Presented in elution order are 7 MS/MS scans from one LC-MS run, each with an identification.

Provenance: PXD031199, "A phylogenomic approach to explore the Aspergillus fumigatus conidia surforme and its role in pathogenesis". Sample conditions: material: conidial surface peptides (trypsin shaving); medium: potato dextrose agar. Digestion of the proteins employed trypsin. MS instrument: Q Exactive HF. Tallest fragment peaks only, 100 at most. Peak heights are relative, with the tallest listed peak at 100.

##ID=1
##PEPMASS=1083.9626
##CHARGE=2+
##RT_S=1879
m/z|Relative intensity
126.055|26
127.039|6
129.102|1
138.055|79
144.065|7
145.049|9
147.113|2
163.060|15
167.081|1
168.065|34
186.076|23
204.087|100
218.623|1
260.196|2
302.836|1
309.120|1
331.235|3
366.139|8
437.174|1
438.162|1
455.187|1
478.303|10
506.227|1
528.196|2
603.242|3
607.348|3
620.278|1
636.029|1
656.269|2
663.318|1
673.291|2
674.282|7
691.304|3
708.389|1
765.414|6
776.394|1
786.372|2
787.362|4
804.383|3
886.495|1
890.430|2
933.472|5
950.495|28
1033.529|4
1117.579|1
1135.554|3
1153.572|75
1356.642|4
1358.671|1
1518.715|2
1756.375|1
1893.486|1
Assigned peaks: {"147.11": "y1 +K", "260.20": "y2 +I", "331.24": "y3 +A", "478.30": "y4 +F", "607.35": "y5 +E", "708.39": "y6 +T", "765.41": "y7 +G", "620.28": "b6", "691.30": "b7 +A", "804.38": "b8 +I", "129.10": "y1-18", "455.19": "b5-18", "603.24": "b6-17", "673.29": "b7-18", "674.28": "b7-17", "786.37": "b8-18", "787.36": "b8-17", "776.39": "a8", "138.06": "HexNAc fragment oxonium", "144.07": "HexNAc fragment oxonium", "168.07": "HexNAc-2H2O oxonium", "186.08": "HexNAc-H2O oxonium", "204.09": "HexNAc oxonium", "366.14": "HexHexNAc oxonium", "528.20": "Hex2HexNAc oxonium", "950.50": "Y0", "1153.57": "Y1", "1356.64": "Y2", "1518.72": "Y3"}
Shortlist:
1) AN[Glycan:HexNAc2Hex5]GTEFAIK (high)
Theoretical neutral mass: 2165.9098 Da
Precursor error: +0.4 ppm

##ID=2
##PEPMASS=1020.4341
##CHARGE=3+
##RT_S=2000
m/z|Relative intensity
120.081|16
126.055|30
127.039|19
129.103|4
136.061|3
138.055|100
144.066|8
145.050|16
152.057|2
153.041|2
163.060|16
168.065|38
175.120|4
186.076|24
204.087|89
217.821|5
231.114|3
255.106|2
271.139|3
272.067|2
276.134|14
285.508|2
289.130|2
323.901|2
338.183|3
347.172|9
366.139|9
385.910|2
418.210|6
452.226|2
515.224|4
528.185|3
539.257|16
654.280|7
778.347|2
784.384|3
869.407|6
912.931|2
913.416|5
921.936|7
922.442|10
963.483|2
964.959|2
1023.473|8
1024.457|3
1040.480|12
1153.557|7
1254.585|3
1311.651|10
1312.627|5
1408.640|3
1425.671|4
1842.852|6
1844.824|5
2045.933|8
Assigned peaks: {"175.12": "y1 +R", "338.18": "y2 +Y", "452.23": "y3 +N", "539.26": "y4 +S", "654.28": "y5 +D", "869.41": "y7 +SK", "1040.48": "y9 +GN", "1153.56": "y10 +L", "1254.59": "y11 +T", "1311.65": "y12 +G", "1425.67": "y13 +N", "784.38": "y15(2+) +AA", "276.13": "b3 +GAF", "347.17": "b4 +A", "418.21": "b5 +A", "1408.64": "y13-17", "515.22": "b6-17", "138.06": "HexNAc fragment oxonium", "144.07": "HexNAc fragment oxonium", "168.07": "HexNAc-2H2O oxonium", "186.08": "HexNAc-H2O oxonium", "204.09": "HexNAc oxonium", "366.14": "HexHexNAc oxonium", "528.19": "Hex2HexNAc oxonium", "921.94": "Y0(2+)", "1023.47": "Y1(2+)", "1842.85": "Y0", "2045.93": "Y1", "120.08": "F immonium", "922.44": "Y0(2+)+i"}
Shortlist:
1) GAFAAN[Glycan:HexNAc2Hex5]GTLGNSKDSNYR (high)
Theoretical neutral mass: 3058.2885 Da
Precursor error: -2.6 ppm

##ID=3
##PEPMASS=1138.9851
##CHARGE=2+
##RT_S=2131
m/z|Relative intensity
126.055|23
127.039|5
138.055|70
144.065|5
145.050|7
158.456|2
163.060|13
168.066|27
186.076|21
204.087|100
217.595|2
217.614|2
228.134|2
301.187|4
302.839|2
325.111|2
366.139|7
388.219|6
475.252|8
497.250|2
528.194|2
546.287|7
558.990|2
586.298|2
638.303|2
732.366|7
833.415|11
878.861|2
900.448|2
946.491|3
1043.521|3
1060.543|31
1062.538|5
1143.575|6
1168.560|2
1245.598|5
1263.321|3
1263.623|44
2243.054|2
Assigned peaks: {"301.19": "y3 +GPK", "388.22": "y4 +S", "475.25": "y5 +S", "546.29": "y6 +A", "732.37": "y7 +W", "833.42": "y8 +T", "946.49": "y9 +I", "228.13": "b2 +NI", "586.30": "b5 +TWA", "497.25": "b4-18", "138.06": "HexNAc fragment oxonium", "144.07": "HexNAc fragment oxonium", "168.07": "HexNAc-2H2O oxonium", "186.08": "HexNAc-H2O oxonium", "204.09": "HexNAc oxonium", "366.14": "HexHexNAc oxonium", "528.19": "Hex2HexNAc oxonium", "1060.54": "Y0", "1263.62": "Y1"}
Shortlist:
1) N[Glycan:HexNAc2Hex5]ITWASSGPK (high)
Theoretical neutral mass: 2275.9578 Da
Precursor error: -0.9 ppm

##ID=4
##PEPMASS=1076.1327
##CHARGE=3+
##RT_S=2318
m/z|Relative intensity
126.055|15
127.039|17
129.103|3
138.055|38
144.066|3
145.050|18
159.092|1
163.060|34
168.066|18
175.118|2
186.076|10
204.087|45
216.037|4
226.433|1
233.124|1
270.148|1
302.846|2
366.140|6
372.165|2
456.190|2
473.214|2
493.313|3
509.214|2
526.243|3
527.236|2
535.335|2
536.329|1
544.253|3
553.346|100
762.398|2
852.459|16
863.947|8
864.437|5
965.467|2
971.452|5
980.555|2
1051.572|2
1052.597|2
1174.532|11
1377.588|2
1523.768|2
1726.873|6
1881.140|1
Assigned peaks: {"175.12": "y1 +R", "553.35": "y5", "852.46": "y8 +PSD", "980.56": "y9 +K", "1051.57": "y10 +A", "372.17": "b3 +ANW", "473.21": "b4 +T", "544.25": "b5 +A", "971.45": "b9", "536.33": "y5-17", "456.19": "b4-17", "526.24": "b5-18", "138.06": "HexNAc fragment oxonium", "144.07": "HexNAc fragment oxonium", "168.07": "HexNAc-2H2O oxonium", "186.08": "HexNAc-H2O oxonium", "204.09": "HexNAc oxonium", "366.14": "HexHexNAc oxonium", "762.40": "Y0(2+)", "863.95": "Y1(2+)", "965.47": "Y2(2+)", "1523.77": "Y0", "1726.87": "Y1", "159.09": "W immonium"}
Shortlist:
1) AN[Glycan:HexNAc2Hex8]WTAKPSDPPALR (high)
Theoretical neutral mass: 3225.3706 Da
Precursor error: +1.8 ppm

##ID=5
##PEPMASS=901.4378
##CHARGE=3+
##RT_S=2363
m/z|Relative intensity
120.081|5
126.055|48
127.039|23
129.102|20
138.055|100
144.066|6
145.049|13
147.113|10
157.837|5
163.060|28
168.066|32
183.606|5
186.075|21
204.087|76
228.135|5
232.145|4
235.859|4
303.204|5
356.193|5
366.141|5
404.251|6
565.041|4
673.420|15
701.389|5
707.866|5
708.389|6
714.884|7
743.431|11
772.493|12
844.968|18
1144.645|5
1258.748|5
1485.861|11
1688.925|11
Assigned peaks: {"147.11": "y1 +K", "303.20": "y3 +GV", "404.25": "y4 +T", "673.42": "y7 +GLV", "772.49": "y8 +V", "1258.75": "y12", "228.14": "b2 +LN", "356.19": "b3 +Q", "129.10": "y1-18", "138.06": "HexNAc fragment oxonium", "144.07": "HexNAc fragment oxonium", "168.07": "HexNAc-2H2O oxonium", "186.08": "HexNAc-H2O oxonium", "204.09": "HexNAc oxonium", "366.14": "HexHexNAc oxonium", "743.43": "Y0(2+)", "844.97": "Y1(2+)", "1485.86": "Y0"}
Shortlist:
1) LN[Glycan:HexNAc2Hex5]QTEKVGLVTGVK (high)
Theoretical neutral mass: 2701.2791 Da
Precursor error: +4.6 ppm

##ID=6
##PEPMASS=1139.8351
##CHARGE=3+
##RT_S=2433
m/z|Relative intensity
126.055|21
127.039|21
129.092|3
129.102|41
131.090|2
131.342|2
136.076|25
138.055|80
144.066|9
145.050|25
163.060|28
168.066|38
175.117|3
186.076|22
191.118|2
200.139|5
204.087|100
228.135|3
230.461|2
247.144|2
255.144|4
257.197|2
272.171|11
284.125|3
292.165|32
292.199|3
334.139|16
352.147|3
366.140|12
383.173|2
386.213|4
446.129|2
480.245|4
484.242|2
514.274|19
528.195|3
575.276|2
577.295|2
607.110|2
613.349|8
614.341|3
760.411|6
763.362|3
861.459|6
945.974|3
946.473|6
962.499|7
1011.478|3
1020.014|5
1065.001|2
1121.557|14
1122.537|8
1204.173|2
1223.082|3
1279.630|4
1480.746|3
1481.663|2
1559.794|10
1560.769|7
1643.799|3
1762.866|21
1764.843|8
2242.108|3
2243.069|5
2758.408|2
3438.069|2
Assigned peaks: {"175.12": "y1 +R", "272.17": "y2 +P", "386.21": "y3 +N", "514.27": "y5 +GA", "613.35": "y6 +V", "760.41": "y7 +F", "861.46": "y8 +T", "962.50": "y9 +T", "1559.79": "y15", "352.15": "b3 +STY", "480.25": "b4 +K", "577.30": "b5 +P", "763.36": "b7 +GE", "1279.63": "b12", "255.14": "y2-17", "334.14": "b3-18", "138.06": "HexNAc fragment oxonium", "144.07": "HexNAc fragment oxonium", "168.07": "HexNAc-2H2O oxonium", "186.08": "HexNAc-H2O oxonium", "204.09": "HexNAc oxonium", "366.14": "HexHexNAc oxonium", "528.20": "Hex2HexNAc oxonium", "1020.01": "Y0(2+)", "1121.56": "Y1(2+)", "1223.08": "Y2(2+)", "2242.11": "Y1", "228.14": "int. VGA", "247.14": "int. FV", "284.13": "int. PGE", "292.17": "int. YK", "484.24": "int. PGETV", "136.08": "Y immonium"}
Shortlist:
1) STYKPGETVN[Glycan:HexNAc2Hex6]TTFVGANPR (high)
Theoretical neutral mass: 3416.4877 Da
Precursor error: -1.2 ppm

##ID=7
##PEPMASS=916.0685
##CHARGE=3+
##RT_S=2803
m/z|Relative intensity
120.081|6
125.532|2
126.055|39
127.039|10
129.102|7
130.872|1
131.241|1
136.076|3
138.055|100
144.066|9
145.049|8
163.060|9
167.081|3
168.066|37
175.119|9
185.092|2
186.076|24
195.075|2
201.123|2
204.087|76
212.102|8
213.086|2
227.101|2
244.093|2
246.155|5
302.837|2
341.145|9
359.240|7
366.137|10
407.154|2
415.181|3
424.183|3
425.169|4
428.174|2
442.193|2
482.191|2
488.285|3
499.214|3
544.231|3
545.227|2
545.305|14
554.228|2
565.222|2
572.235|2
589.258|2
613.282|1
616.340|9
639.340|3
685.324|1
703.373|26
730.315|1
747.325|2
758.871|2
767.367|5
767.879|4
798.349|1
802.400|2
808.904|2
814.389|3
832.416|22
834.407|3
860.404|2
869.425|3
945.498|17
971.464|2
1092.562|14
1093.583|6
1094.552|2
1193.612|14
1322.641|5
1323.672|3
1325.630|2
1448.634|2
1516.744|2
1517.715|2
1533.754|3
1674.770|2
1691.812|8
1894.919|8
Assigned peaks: {"175.12": "y1 +R", "246.16": "y2 +A", "359.24": "y3 +I", "488.29": "y4 +E", "545.31": "y5 +G", "616.34": "y6 +A", "703.37": "y7 +S", "832.42": "y8 +E", "945.50": "y9 +L", "1092.56": "y10 +F", "1193.61": "y11 +T", "1322.64": "y12 +E", "1533.75": "y14 +PN", "499.21": "b5", "747.33": "b7 +TF", "860.40": "b8 +L", "1517.72": "b15", "1516.74": "y14-17", "758.87": "y14-17(2+)", "482.19": "b5-17", "138.06": "HexNAc fragment oxonium", "144.07": "HexNAc fragment oxonium", "168.07": "HexNAc-2H2O oxonium", "186.08": "HexNAc-H2O oxonium", "204.09": "HexNAc oxonium", "366.14": "HexHexNAc oxonium", "1691.81": "Y0", "1894.92": "Y1", "167.08": "int. SP-18", "185.09": "int. SP", "212.10": "int. PN", "244.09": "int. NE", "341.15": "int. PNE", "428.17": "int. SPNE", "442.19": "int. PNET", "589.26": "int. PNETF", "120.08": "F immonium"}
Shortlist:
1) ASPN[Glycan:HexNAc2Hex4]ETFLESAGEIAR (high)
Theoretical neutral mass: 2745.1863 Da
Precursor error: -0.9 ppm